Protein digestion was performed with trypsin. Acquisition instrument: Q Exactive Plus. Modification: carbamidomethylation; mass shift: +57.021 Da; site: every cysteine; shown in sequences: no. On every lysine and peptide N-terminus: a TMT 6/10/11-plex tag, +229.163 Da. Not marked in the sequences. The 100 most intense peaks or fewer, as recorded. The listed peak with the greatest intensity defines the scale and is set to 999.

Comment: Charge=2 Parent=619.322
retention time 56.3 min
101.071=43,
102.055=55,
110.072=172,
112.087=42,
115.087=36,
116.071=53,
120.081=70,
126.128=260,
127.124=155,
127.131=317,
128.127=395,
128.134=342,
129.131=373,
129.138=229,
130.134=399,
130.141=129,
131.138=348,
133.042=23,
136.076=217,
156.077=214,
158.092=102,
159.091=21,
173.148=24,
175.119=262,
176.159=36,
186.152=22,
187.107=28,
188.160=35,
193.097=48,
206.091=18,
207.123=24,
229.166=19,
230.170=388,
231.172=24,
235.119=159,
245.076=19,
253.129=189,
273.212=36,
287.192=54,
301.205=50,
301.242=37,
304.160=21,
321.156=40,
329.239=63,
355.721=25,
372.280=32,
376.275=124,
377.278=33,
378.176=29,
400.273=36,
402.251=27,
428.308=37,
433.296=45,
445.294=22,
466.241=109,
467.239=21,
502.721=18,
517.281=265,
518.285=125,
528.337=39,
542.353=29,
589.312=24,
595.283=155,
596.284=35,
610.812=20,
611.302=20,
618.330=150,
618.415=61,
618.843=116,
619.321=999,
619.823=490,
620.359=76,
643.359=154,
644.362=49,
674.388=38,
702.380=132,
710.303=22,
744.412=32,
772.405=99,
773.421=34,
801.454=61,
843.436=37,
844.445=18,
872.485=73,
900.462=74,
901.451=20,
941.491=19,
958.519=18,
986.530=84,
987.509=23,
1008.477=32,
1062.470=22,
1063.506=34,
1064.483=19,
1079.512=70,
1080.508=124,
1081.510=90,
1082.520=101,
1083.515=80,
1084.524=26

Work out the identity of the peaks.
y1	175.119
y4	466.241
y5	595.283
y6	710.303
b1	287.192
b2	400.273
b3	528.337
b4	643.359
b5	772.405
b6	843.436
b7	900.462
b8	1063.506
y1-NH3	158.092
y2-NH3	321.156
y3-NH3	378.176
a2	372.280
a5	744.412
p-NH3^2+	610.812
p^2+	619.321
Q immonium	101.071
E immonium	102.055
R-NH3 immonium	112.087
Y immonium	136.076
cleaved tag	230.170
reporter	126.128
reporter	127.124
reporter	127.131
reporter	128.127
reporter	128.134
reporter	129.131
reporter	129.138
reporter	130.134
reporter	130.141
reporter	131.138
cleaved tag isotope	231.172
y5 isotope	596.284
p^2+ isotope	619.823
b4 isotope	644.362
b6 isotope	844.445

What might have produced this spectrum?
GLQDEAGYR
Conf.: 99%
Close rivals: -

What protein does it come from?
C4a anaphylatoxin (LOC481722, A0A8P0PB17), residues 1759 to 1767; number of other genes with the same peptide: 1.

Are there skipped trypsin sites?
Zero.

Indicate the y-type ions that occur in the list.
y1, y4, y5 and y6.